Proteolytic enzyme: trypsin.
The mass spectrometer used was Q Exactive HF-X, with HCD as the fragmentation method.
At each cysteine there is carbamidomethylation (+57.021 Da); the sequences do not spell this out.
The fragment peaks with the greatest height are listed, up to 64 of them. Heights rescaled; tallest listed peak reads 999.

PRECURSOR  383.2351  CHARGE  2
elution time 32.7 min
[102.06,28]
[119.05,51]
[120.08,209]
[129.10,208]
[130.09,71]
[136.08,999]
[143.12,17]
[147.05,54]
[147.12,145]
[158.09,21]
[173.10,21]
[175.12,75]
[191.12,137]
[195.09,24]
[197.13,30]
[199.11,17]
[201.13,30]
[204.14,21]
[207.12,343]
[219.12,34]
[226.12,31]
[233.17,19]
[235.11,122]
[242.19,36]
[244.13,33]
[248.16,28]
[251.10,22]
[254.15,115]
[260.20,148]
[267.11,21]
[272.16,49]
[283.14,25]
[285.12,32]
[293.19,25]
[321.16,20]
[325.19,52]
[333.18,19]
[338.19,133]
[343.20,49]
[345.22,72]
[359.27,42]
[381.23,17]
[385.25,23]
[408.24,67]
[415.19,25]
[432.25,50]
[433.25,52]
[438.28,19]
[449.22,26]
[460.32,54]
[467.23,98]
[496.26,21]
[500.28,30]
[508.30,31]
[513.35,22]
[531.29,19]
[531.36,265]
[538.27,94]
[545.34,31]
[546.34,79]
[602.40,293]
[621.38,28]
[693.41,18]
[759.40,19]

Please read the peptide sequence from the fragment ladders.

Charge 2+ and m/z 383.2351 put the neutral mass of the precursor at 764.456 Da.

y ions in order from the C-terminus, measured from water plus a proton (19.018):
y1 147.12: +128.10 = K
y2 260.20: +113.08 = L/I
y3 359.27: +99.07 = V
y4 460.32: +101.05 = T
y5 531.36: +71.04 = A
y6 602.40: +71.04 = A
From the last y ion to the intact peptide (MH+): 163.06 = Y

YAATVLK, calculated mass 764.443 Da, is the peptide that was matched. Telling L from I takes more than these masses.

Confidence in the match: firm, 99%
Fragment assignments: 147.12: y1 | 260.20: y2 | 359.27: y3 | 460.32: y4 | 531.36: y5 | 602.40: y6 | 235.11: b2 | 129.10: y1-H2O | 130.09: y1-NH3 | 242.19: y2-H2O | 513.35: y5-H2O | 293.19: y6-NH3 2+ | 207.12: a2 | 173.10: internal AT | 201.13: internal TV | 226.12: internal AAT-H2O | 244.13: internal AAT | 254.15: internal ATV-H2O | 272.16: internal ATV | 343.20: internal AATV | 385.25: internal ATVL | 136.08: imm. Y